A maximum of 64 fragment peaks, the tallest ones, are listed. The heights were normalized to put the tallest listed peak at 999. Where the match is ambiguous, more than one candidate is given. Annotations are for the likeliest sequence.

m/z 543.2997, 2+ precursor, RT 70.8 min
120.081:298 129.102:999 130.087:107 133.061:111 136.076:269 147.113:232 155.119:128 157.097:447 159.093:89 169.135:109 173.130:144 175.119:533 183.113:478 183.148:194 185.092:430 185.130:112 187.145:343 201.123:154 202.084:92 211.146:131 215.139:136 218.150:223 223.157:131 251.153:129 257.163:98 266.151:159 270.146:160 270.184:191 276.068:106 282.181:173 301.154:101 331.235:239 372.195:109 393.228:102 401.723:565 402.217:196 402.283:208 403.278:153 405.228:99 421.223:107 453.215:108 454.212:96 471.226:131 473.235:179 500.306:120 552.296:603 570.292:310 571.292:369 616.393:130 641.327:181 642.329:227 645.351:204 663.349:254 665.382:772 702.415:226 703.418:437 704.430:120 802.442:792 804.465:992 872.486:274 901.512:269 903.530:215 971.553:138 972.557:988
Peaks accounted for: 175.119 y(1) | 405.228 y(3) | 552.296 y(4) | 665.382 y(5) | 802.442 y(6) | 401.723 y(6)(2+) | 901.512 y(7) | 185.092 b(2) | 421.223 b(4) | 257.163 y(2)-NH3 | 266.151 b(3)-H2O | 157.097 a(2) | 393.228 a(4) | 120.081 imm F
Match: SPVHLFMVR (near certain)
Molecular formula: C50H80N14O11S | Calculated mass: 1084.5852 Da | Explained intensity: 31% | Bonds covered: 6 of 8 | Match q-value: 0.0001 | Order not fixed by the main ion series: S1-P2, M7-V8

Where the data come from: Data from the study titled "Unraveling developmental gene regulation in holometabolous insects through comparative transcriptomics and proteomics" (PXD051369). Biological source: Bombyx mori. Conditions of this sample: material: whole animal; time: pupa, day 3 post-pupation; stage: pupa. Enzyme used for proteolysis: trypsin. The spectra come from Orbitrap Exploris 480, and fragmentation was by HCD.